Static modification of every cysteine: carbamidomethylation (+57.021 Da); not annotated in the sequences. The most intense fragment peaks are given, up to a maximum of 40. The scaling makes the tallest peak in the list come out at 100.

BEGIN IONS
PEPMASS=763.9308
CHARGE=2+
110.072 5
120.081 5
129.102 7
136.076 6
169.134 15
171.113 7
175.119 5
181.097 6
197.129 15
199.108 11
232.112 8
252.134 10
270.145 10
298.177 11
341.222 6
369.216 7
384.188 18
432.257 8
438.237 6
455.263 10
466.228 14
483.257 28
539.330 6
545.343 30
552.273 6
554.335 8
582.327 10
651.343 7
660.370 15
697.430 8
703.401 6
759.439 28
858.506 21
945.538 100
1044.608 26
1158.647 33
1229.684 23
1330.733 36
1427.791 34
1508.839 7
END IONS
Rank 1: no reliable match
Observed mass: 1525.847 Da

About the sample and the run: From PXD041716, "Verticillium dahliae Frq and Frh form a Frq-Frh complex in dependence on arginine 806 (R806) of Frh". Origin (species): Verticillium dahliae JR2. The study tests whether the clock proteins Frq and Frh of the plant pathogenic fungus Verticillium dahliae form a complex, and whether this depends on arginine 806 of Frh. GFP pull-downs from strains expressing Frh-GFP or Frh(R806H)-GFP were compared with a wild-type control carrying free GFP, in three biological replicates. Experimental condition: strain: JR2; material: mycelium; medium: simulated xylem medium; time: 2 days; extract: GFP pull-down eluate. Digested with trypsin. For these measurements the instrument was Q Exactive HF. Charge deconvolution was applied to those fragments whose charge was readable.